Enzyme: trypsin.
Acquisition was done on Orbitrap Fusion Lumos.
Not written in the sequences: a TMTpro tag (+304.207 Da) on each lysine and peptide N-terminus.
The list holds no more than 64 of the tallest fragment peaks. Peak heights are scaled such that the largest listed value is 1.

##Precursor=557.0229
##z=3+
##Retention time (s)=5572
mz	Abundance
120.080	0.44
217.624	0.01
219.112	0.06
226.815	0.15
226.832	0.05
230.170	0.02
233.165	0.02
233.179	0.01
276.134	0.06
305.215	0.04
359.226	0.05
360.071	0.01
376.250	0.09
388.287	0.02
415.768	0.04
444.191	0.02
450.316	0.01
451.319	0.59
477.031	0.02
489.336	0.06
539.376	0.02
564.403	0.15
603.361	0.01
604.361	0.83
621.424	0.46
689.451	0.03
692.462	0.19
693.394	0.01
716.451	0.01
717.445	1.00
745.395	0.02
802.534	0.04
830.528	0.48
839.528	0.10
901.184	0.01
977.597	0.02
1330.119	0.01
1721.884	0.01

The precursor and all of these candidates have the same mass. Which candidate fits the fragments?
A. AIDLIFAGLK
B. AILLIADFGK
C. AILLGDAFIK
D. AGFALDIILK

(A)
The b and y ion matches total 11 for A, 3 for B, 4 for C and 3 for D.

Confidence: confident
Annotation:
| m/z | ion |
|---|---|
| 120.080 | Imm-F |
| 219.112 | internal FA |
| 276.134 | internal FAG |
| 305.215 | whole tag |
| 376.250 | b1 |
| 451.319 | y1 |
| 489.336 | b2 |
| 564.403 | y2 |
| 604.361 | b3 |
| 621.424 | y3 |
| 689.451 | a4 |
| 692.462 | y4 |
| 717.445 | b4 |
| 802.534 | a5 |
| 830.528 | b5 |
| 839.528 | y5 |
| 977.597 | b6 |